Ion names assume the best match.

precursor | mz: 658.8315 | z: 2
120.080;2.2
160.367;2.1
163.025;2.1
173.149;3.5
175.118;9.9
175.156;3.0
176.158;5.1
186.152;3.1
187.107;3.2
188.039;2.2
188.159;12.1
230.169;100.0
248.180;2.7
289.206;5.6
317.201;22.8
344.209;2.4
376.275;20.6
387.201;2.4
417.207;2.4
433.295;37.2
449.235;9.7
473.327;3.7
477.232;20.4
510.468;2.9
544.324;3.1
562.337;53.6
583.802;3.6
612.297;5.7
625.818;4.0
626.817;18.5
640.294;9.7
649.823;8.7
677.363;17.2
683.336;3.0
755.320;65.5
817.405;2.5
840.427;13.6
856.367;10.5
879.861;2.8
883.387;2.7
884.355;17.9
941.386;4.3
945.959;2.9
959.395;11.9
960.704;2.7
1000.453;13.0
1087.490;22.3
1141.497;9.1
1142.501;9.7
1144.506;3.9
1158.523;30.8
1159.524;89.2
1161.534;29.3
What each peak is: 230.17 is whole tag; 755.32 is b4; 562.34 is y3; 433.30 is y2; 317.20 is b1; 376.28 is y1; 477.23 is b2; 884.36 is b5; 677.36 is y4; 840.43 is y5; 1000.45 is y6; 856.37 is a5; 640.29 is b3; 449.24 is a2; 649.82 is parent-H2O 2+; 612.30 is a3; 289.21 is a1; 941.39 is b6; 544.32 is y3-H2O
Hits:
1. (tmt)-SC(cam)YDEGK(tmt), 99%
Bonds covered: 6 of 6
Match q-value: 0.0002
Protein: UDP-glucuronate decarboxylase (CHLRE_03g169400v5, A8IEW6)
Position in protein: 159-165
Protein's organism: Chlamydomonas reinhardtii
Measured neutral mass: 1315.648 Da
Order taken from the database: none

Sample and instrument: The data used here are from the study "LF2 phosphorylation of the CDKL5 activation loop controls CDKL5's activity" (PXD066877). Biological source: Chlamydomonas reinhardtii. Proteolysis: trypsin. Peptide fragmentation: HCD.